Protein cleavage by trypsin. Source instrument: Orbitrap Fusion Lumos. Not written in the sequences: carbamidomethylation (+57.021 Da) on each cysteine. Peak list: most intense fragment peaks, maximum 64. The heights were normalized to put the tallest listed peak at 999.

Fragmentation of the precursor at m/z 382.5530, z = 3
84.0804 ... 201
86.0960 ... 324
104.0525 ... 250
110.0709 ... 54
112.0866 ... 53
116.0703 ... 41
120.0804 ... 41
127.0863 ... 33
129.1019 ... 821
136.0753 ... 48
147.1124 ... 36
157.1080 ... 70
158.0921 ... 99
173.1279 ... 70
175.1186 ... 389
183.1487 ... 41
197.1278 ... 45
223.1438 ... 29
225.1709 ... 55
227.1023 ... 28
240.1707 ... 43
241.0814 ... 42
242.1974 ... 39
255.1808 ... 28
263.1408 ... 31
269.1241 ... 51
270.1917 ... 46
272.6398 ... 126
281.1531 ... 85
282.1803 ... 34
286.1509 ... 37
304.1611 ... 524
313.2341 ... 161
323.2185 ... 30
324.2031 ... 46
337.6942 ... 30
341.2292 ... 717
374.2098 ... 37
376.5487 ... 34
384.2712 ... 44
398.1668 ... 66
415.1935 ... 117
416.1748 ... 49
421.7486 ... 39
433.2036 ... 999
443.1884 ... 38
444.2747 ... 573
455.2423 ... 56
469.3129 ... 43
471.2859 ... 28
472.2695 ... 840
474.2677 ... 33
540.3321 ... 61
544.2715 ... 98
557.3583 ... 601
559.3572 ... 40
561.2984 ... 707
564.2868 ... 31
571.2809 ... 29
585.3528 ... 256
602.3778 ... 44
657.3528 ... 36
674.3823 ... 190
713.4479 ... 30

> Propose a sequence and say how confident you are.
RIAMLKEER (high, 99%)

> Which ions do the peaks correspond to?
84.0804 immonium K-NH3 | 86.0960 immonium L/I | 104.0525 immonium M | 112.0866 immonium R-NH3 | 127.0863 b(2)-NH3^2+ | 157.1080 y(1)-H2O | 158.0921 y(1)-NH3 | 175.1186 y(1) | 242.1974 a(2) | 270.1917 b(2) | 272.6398 y(4)-NH3^2+ | 281.1531 y(4)^2+ | 286.1509 y(2)-H2O | 304.1611 y(2) | 313.2341 a(3) | 323.2185 b(3)-H2O | 324.2031 b(3)-NH3 | 337.6942 y(5)^2+ | 341.2292 b(3) | 376.5487 p-H2O^3+ | 415.1935 y(3)-H2O | 416.1748 y(3)-NH3 | 421.7486 b(7)^2+ | 433.2036 y(3) | 444.2747 a(4) | 455.2423 b(4)-NH3 | 472.2695 b(4) | 544.2715 y(4)-NH3 | 557.3583 a(5) | 561.2984 y(4) | 585.3528 b(5) | 657.3528 y(5)-NH3 | 674.3823 y(5) | 713.4479 b(6)

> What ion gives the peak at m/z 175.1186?
The annotation at m/z 175.1186 is y(1), which stands for the last residue (R), charge 1+.

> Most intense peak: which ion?
The annotation at m/z 433.2036 is y(3), which stands for the last 3 residues (EER), charge 1+.

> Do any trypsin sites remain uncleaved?
The missed-cleavage count is 2, with no cut after R1 and K6.